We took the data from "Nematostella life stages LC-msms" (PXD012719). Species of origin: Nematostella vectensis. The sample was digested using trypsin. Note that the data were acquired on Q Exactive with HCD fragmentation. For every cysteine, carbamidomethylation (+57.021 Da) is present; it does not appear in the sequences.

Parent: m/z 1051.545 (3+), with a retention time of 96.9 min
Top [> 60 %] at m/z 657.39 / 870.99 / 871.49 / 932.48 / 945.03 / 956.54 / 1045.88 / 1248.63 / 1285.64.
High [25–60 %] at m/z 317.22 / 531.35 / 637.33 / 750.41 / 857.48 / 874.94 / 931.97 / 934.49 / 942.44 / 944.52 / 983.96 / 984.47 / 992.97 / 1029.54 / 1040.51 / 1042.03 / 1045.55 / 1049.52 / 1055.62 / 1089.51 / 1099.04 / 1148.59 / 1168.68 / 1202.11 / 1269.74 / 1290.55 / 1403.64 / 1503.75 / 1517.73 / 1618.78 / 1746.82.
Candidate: TAVIDHISHDVSDLDQHTLVVAEPSNVIK
ID confidence: high
Mods: none | Elemental formula: C137H222N38O47 | Calculated mass: 3151.6150 Da | Bonds covered: 11 of 28 | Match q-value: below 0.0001 | Source protein: Dolichyl-diphosphooligosaccharide--protein glycosyltransferase 48 kDa subunit (NEMVEDRAFT_v1g186036, A7S5W3) | Precursor neutral mass: 3151.613 Da | Order taken from the database: T1-H6, S8-L14, A22-E23, P24-K29
What each peak is: 637.33 (b6+), 657.39 (y6+), 750.41 (b7+), 857.48 (y8+), 942.44 (b17++), 956.54 (y9+), 983.96 (b18-H2O++), 984.47 (b18-NH3++), 992.97 (b18++), 1040.51 (b19-H2O++), 1045.55 (precursor-H2O+++), 1045.88 (precursor-NH3+++), 1049.52 (b19++), 1055.62 (y10+), 1099.04 (b20++), 1148.59 (b21++), 1168.68 (y11+), 1202.11 (y22++), 1248.63 (b23++), 1269.74 (y12+), 1503.75 (b14+), 1618.78 (b15+), 1746.82 (b16+)